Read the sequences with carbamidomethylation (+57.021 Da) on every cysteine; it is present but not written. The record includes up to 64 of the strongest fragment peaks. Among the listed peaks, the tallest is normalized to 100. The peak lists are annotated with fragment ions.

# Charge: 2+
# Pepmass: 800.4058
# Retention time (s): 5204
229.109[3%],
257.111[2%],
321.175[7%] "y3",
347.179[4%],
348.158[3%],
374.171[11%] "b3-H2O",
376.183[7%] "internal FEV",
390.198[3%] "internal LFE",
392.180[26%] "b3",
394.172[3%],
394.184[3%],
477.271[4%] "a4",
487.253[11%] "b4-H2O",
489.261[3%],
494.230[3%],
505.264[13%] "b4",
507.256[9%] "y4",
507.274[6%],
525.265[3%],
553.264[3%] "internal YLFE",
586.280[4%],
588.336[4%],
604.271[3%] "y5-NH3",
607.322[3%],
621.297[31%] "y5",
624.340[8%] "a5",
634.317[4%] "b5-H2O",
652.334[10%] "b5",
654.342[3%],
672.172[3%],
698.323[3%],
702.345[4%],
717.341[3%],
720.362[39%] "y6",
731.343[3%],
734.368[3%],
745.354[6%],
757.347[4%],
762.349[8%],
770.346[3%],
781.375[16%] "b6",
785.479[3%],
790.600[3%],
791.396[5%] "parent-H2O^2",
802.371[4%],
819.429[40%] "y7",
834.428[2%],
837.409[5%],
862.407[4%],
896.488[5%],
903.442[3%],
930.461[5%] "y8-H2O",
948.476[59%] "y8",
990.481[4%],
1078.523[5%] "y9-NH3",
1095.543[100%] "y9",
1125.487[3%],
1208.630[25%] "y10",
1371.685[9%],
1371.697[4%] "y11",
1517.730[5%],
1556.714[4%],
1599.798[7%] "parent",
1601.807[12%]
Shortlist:
- EVYLFEVVNWSSK (prob. 0.99)
Formula: C76H110N16O22 | Calculated monoisotopic mass: 1598.7981 Da | Error: -0.6 ppm | Explained intensity: 75% | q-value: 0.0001 | Observed mass: 1598.797 Da

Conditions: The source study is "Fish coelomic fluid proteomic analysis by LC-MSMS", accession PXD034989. enzyme=trypsin. Which instrument? timsTOF Pro.